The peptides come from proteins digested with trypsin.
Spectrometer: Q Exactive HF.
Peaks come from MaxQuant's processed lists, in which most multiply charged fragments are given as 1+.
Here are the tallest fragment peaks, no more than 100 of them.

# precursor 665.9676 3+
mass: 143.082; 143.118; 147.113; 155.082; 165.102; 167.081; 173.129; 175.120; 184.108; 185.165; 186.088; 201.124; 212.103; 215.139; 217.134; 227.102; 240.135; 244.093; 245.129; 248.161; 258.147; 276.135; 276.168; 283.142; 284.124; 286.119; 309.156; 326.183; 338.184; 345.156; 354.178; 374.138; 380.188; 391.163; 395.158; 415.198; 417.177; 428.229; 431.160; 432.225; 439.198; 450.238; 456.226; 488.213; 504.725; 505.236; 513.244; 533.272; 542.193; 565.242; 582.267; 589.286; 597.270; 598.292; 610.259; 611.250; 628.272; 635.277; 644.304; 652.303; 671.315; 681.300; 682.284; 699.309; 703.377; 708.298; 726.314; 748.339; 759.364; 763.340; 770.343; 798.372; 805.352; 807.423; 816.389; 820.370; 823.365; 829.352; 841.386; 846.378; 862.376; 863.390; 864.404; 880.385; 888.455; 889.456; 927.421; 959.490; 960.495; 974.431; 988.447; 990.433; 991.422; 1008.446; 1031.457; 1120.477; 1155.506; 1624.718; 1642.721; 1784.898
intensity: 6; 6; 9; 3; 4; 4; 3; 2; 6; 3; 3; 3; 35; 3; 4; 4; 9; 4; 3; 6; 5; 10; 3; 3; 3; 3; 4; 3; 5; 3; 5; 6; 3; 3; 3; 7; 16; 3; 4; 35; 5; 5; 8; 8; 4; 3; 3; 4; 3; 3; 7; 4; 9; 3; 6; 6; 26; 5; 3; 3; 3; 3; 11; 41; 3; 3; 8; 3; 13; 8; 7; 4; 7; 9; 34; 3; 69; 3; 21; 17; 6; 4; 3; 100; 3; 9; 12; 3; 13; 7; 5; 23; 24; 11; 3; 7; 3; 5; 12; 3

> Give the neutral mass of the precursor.
1994.881 Da. Working: subtract the proton mass 1.00728 from the m/z, then multiply by 3.

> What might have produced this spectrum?
- AAPNPFGDAFQGPEM(ox)W(ox)TK, probability 0.90

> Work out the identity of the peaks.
{"147.113": "y1", "248.161": "y2", "450.238": "y3", "597.270": "y4", "726.314": "y5", "823.365": "y6", "880.385": "y7", "1008.446": "y8", "504.725": "y8 2+", "1155.506": "y9", "1642.721": "y14", "927.421": "y16 2+", "143.082": "b2", "240.135": "b3", "354.178": "b4", "598.292": "b6", "770.343": "b8", "841.386": "b9", "988.447": "b10", "432.225": "y3-H2O", "533.272": "y4-CH4SO", "708.298": "y5-H2O", "759.364": "y6-CH4SO", "805.352": "y6-H2O", "816.389": "y7-CH4SO", "862.376": "y7-H2O", "990.433": "y8-H2O", "991.422": "y8-NH3", "1624.718": "y14-H2O", "326.183": "a4", "155.082": "internal-GP", "184.108": "internal-PN-CO", "186.088": "internal-QG", "212.103": "internal-PN", "217.134": "internal-PF-CO", "227.102": "internal-PE", "244.093": "internal-GDA", "245.129": "internal-PF", "276.135": "internal-FQ", "283.142": "internal-APN", "284.124": "internal-GPE", "309.156": "internal-PNP", "374.138": "internal-PEM(ox)", "391.163": "internal-FGDA", "417.177": "internal-PFGD", "431.160": "internal-GPEM(ox)", "456.226": "internal-PNPF", "488.213": "internal-PFGDA", "513.244": "internal-PNPFG", "628.272": "internal-PNPFGD"}

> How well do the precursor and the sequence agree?
The theoretical value, m/z 665.9684, yields a relative error of -1.1 ppm.

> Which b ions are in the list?
b2, b3, b4, b6, b8, b9 and b10.